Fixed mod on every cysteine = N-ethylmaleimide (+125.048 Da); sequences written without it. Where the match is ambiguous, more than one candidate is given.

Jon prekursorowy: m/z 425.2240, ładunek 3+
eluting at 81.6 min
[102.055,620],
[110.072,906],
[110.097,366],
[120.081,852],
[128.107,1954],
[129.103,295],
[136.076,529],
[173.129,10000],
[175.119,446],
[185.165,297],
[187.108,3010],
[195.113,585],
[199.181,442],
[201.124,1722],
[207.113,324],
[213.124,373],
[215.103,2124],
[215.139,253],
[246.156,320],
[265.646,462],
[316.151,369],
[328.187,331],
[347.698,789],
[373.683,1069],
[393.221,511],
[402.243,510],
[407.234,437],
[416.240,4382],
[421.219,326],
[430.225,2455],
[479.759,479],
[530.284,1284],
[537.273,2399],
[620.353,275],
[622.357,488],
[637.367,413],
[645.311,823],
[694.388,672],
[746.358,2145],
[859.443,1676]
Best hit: SIDVLTDHFAR 0.99
Modified residues: none
Chemical formula: C56H88N16O18
Calculated monoisotopic mass: 1272.6463 Da
Precursor error: +3.1 ppm
Explained intensity: 71%
Backbone bonds with an ion: 9 of 10
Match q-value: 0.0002
Source protein: LD29542p (Rbsn-5, Q9VLS5)
Residues: 34-44
Protein's organism: Drosophila melanogaster
Labelled peaks: {"175.12": "y1 +R", "246.16": "y2 +A", "393.22": "y3 +F", "530.28": "y4 +H", "265.65": "y4²⁺", "645.31": "y5 +D", "746.36": "y6 +T", "373.68": "y6²⁺", "859.44": "y7 +L", "430.23": "y7²⁺", "479.76": "y8²⁺ +V", "537.27": "y9²⁺ +D", "201.12": "b2 +SI", "316.15": "b3 +D", "421.22": "y7-H2O²⁺", "173.13": "a2", "187.11": "int DV-CO", "215.10": "int DV", "215.14": "int LT", "328.19": "int IDV", "110.07": "H immonium", "120.08": "F immonium"}

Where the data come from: The sample analysed here came from Drosophila melanogaster. Sample details: strain: S2R+; material: cells; silac mix: Hakai knockdown (heavy) vs lacZ control knockdown (light), forward. The digesting enzyme was trypsin. Fragment spectra were generated by HCD and measured on Q Exactive Plus.